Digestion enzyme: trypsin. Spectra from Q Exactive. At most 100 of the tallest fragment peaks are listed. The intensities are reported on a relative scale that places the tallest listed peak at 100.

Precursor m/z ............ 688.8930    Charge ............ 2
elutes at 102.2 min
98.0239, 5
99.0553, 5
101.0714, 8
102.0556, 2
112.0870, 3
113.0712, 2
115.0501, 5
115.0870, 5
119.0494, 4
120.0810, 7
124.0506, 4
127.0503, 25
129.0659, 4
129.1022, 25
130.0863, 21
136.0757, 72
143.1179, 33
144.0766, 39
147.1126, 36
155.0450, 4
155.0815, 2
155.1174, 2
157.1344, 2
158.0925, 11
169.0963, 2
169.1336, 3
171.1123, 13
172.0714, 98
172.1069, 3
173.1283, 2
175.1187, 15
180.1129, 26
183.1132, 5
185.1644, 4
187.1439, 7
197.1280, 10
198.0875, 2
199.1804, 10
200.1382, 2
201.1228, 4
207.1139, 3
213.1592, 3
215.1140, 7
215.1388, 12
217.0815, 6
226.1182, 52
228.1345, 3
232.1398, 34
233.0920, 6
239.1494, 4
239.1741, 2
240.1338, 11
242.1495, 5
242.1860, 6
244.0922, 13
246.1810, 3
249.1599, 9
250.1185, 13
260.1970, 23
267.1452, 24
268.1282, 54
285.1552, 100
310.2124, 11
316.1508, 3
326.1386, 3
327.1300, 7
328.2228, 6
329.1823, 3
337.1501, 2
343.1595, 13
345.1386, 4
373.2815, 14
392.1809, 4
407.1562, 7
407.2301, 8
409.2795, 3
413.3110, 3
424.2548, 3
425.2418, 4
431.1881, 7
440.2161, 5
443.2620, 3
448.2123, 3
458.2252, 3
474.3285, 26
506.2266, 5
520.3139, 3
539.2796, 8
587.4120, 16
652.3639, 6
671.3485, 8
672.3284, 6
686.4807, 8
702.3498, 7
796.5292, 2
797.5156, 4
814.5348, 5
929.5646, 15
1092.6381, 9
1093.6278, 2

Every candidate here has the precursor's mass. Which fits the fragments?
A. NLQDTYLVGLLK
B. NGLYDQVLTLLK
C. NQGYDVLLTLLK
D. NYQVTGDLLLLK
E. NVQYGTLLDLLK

(B)
The number of matched b and y ions is 4 for A, 11 for B, 5 for C, 3 for D and 3 for E.

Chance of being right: 99%
Peak assignments: 285.16 [b3]; 172.07 [b2]; 136.08 [Y immonium]; 268.13 [b3-17]; 144.08 [a2]; 147.11 [y1]; 143.12 [int(GL-28)]; 474.33 [y4]; 129.10 [y1-18]; 267.15 [b3-18]; 260.20 [y2]; 130.09 [y1-17]; 587.41 [y5]; 929.56 [y8]; 373.28 [y3]; 244.09 [int(DQ)]; 343.16 [int(DQV)]; 171.11 [int(GL)]; 215.14 [int(LT)]; 310.21 [int(LTL-18)]; 197.13 [int(LT-18)]; 1092.64 [y9]; 101.07 [Q immonium]; 686.48 [y6]; 187.14 [int(LT-28)]; 407.16 [int(YDQ)]; 431.19 [b4-17]; 242.19 [y2-18]; 328.22 [int(LTL)]; 814.53 [y7]; 506.23 [int(YDQV)]; 185.16 [int(VL-28)]; 797.52 [y7-17]; 392.18 [int(LYD)]; 155.05 [b2-17]; 228.13 [int(QV)]; 213.16 [int(VL)]; 796.53 [y7-18]; 200.14 [int(QV-28)]